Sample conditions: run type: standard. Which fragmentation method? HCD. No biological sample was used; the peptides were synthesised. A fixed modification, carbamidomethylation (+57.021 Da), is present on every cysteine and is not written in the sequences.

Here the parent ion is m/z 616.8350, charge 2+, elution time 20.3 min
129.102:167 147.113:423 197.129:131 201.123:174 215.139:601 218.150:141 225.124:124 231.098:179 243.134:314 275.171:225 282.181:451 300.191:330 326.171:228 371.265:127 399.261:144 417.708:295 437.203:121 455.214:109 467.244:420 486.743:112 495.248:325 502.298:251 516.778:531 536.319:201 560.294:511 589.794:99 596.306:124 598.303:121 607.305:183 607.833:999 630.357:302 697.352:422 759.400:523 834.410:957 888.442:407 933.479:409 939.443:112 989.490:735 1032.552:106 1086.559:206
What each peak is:
mz,ion
147.11,y1 +K
218.15,y2 +A
596.31,y5 +NTY
697.35,y6 +T
834.41,y7 +H
417.71,y7(2+)
933.48,y8 +V
467.24,y8(2+)
1032.55,y9 +V
516.78,y9(2+)
560.29,y10(2+) +S
201.12,b2 +LS
300.19,b3 +V
399.26,b4 +V
536.32,b5 +H
1086.56,b10
129.10,y1-18
282.18,b3-18
371.27,a4
607.83,p-18(2+)
Leading candidate: LSVVHTNTYAK
Certainty: very strong, 99%
Formula: C55H89N15O17
Theoretical neutral mass: 1231.6561 Da
Mass error: -0.5 ppm
Intensity explained: 58%
Bond coverage: 8 of 10
Observed mass: 1231.655 Da